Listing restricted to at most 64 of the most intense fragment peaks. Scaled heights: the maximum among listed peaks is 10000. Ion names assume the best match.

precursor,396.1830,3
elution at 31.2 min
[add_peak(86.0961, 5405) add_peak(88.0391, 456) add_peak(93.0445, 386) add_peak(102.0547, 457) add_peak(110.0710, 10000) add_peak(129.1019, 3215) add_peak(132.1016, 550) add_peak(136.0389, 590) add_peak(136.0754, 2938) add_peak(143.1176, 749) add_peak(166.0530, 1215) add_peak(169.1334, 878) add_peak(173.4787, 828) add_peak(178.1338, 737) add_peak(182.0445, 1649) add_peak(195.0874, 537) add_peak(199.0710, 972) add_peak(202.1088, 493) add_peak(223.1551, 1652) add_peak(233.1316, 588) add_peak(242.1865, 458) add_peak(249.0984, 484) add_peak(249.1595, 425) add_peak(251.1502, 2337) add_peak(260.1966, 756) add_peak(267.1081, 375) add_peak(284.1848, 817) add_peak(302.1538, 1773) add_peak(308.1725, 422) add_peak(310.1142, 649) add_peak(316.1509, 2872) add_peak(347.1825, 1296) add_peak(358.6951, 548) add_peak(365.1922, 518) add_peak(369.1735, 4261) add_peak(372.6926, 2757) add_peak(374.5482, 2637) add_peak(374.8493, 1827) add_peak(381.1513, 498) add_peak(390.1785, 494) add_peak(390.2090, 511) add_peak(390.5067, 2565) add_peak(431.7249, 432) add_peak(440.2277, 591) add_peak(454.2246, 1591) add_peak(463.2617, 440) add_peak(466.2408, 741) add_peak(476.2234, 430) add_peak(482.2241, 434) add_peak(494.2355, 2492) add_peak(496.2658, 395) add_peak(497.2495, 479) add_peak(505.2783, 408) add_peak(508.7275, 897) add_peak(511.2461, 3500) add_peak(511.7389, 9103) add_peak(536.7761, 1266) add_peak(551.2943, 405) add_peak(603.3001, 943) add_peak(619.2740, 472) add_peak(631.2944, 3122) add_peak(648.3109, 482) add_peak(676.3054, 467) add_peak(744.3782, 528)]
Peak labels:
* 86.0961 = immonium L/I
* 102.0547 = immonium E
* 110.0710 = immonium H
* 136.0754 = immonium Y
* 166.0530 = y1
* 223.1551 = a2
* 249.0984 = internal EH-H2O
* 251.1502 = b2
* 267.1081 = internal EH
* 316.1509 = b5++
* 347.1825 = b3-H2O
* 365.1922 = b3
* 372.6926 = b6++
* 374.8493 = parent-CH4SO+++
* 381.1513 = internal NEH
* 390.1785 = parent-H2O+++
* 390.5067 = parent-NH3+++
* 454.2246 = b7++
* 466.2408 = a4
* 476.2234 = b4-H2O
* 494.2355 = b4
* 511.2461 = b8++
* 603.3001 = a5
* 631.2944 = b5
* 744.3782 = b6
First choice: HLNEHLYNM(ox)
Confidence: 99%
Modifications: oxidation on M9
Explained intensity: 55%
Cleavages seen: 7 of 8
Protein match: Calpain small subunit 1 (CAPNS1, P04632)
Location: 204-212
Organism: Homo sapiens
Residues the ladder does not order: H1-L2

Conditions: Sample organism: Homo sapiens. Experimental condition: run type: fraction series; strain: SK-N-MC expressing HLA-A*02:01; material: cells; health: Ewing sarcoma; treatment: interferon gamma; dose: 100 IU/mL; time: 24 h; extract: HLA class I peptides (bb7.2 immunoprecipitation); fraction: 7. There was no protease digestion in this experiment. Note that the data were acquired on Orbitrap Fusion with HCD fragmentation.